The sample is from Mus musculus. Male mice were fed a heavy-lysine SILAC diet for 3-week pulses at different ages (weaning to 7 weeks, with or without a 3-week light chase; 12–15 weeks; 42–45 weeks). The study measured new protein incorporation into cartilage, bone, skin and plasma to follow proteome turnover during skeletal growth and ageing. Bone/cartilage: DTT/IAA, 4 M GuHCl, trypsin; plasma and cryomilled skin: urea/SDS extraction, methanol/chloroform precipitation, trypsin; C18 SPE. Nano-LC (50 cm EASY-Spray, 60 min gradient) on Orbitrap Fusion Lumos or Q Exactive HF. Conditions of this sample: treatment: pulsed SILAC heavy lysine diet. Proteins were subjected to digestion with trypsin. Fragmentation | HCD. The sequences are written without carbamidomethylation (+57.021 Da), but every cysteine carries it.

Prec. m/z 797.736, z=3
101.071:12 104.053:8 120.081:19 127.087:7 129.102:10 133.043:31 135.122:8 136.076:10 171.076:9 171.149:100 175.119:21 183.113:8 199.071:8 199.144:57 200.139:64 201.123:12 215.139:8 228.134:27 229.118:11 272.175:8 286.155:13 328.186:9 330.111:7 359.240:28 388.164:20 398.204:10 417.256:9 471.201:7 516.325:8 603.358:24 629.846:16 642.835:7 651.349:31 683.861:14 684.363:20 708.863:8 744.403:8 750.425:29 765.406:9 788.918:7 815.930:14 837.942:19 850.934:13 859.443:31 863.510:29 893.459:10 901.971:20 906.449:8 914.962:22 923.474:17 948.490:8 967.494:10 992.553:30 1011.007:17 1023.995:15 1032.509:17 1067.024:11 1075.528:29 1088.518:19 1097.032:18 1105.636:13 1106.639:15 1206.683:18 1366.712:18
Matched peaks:
101.071  Imm-Q
104.053  Imm-M
171.149  a2
175.119  y1
199.144  b2
201.123  VE-CO internal
215.139  TL internal
229.118  VE internal
328.186  b3
359.240  y3
642.835  y11-NH3²⁺
651.349  y11²⁺
708.863  y12²⁺
744.403  y6
765.406  y13²⁺
815.930  y14²⁺
850.934  y15-NH3²⁺
859.443  y15²⁺
914.962  y16-NH3²⁺
923.474  y16²⁺
1023.995  y18-NH3²⁺
1032.509  y18²⁺
1088.518  y19-NH3²⁺
1097.032  y19²⁺
Sequences that fit:
- VVESMQSTLDAEIR(cit)SRNDAIR | more likely than not, 70%
- VVESMQSTLDAEIRSR(cit)NDAIR | less likely, 20%
The peaks do not settle the modification site.
Observed mass: 2390.186 Da